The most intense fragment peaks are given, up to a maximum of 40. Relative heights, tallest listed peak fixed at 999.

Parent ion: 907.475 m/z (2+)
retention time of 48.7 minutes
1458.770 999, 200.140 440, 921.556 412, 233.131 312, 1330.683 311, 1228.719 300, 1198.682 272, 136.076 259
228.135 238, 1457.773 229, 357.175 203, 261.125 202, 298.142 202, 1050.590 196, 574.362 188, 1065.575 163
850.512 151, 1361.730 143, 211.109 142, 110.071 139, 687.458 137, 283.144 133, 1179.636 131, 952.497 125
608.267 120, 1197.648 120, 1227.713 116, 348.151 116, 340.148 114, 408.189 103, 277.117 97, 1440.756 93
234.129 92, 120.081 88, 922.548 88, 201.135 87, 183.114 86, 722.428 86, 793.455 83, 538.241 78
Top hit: NLEPYFEAYLSALRK
Chance of being right: 99%
Formula: C85H128N20O24
Monoisotopic mass: 1812.9410 Da
Bond coverage: 8 of 14
Taxon: Oryctolagus cuniculus
Precursor neutral mass: 1812.935 Da
Ion assignments:
  120.081 immonium F
  136.076 immonium Y
  200.140 a2
  211.109 b2-NH3
  228.135 b2
  261.125 internal-PY
  277.117 internal-FE
  340.148 b3-NH3
  348.151 internal-FEA
  357.175 b3
  408.189 internal-PYF
  574.362 y5
  608.267 internal-PYFEA
  687.458 y6
  850.512 y7
  921.556 y8
  1050.590 y9
  1179.636 y10-H2O
  1197.648 y10
  1440.756 y12-NH3
  1457.773 y12

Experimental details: Sampled organism(s): Oryctolagus cuniculus cuniculus. Sample conditions: strain: paternal line R; material: spermatozoa. Proteins were cut into peptides with trypsin. MS/MS acquired on TripleTOF 5600.